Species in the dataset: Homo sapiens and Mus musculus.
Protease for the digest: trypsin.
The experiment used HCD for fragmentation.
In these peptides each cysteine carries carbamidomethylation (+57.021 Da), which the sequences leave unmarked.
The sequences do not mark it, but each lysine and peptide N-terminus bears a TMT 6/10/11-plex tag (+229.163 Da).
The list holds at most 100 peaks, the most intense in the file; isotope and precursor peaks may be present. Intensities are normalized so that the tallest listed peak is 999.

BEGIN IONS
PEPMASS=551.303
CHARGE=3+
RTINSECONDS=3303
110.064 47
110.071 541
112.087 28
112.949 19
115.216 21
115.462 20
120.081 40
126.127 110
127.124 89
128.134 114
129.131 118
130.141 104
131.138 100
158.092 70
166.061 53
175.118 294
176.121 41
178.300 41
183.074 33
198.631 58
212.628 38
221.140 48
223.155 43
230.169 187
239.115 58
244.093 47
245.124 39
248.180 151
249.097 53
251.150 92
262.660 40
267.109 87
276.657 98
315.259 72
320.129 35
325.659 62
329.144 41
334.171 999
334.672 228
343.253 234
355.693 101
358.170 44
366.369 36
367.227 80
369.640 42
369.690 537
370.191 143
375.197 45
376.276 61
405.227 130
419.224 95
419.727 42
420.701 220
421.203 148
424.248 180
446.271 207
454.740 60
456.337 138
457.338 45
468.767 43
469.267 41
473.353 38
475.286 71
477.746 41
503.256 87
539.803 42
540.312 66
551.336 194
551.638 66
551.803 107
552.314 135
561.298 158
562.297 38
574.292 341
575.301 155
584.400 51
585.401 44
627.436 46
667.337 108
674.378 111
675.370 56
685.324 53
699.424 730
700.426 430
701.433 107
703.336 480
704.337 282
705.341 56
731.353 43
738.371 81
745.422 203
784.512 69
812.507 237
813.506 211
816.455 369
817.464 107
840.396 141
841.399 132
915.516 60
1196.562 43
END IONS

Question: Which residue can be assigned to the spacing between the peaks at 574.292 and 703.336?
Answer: Observed 129.044, residue mass 129.043, matched to glutamate (E).

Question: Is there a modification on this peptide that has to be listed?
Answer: No, there is none to report.

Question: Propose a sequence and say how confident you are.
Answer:
* LLQDLHEAQAER, 99%

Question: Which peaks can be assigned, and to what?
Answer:
y1	175.118
y3	375.197
y4	503.256
y5	574.292
y6	703.336
y7	840.396
y7(2+)	420.701
y10	1196.562
b1	343.253
b2	456.337
b3	584.400
b4	699.424
b5	812.507
b6(2+)	475.286
b7(2+)	539.803
y1-NH3	158.092
y3-NH3	358.170
y6-H2O	685.324
a1	315.259
a5	784.512
internal LH-CO	223.155
internal HE-CO	239.115
internal QD	244.093
internal HE-H2O	249.097
internal LH	251.150
internal HE	267.109
internal EAQ	329.144
imm H	110.071
imm R-NH3	112.087
tag ion	230.169
reporter	126.127
reporter	127.124
reporter	128.134
reporter	129.131
reporter	130.141
reporter	131.138
y1 isotope	176.121
y7(2+) isotope	421.203
b2 isotope	457.338
b4 isotope	700.426
b4 2nd isotope	701.433
y6 isotope	704.337
y6 2nd isotope	705.341
b5 isotope	813.506
y7 isotope	841.399

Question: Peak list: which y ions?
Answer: y1, y3, y4, y5, y6, y7 and y10.

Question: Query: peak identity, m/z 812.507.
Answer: The signal at m/z 812.507 corresponds to b5, namely the first 5 residues (LLQDL), charge 1+.

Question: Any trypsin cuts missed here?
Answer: Count: 0.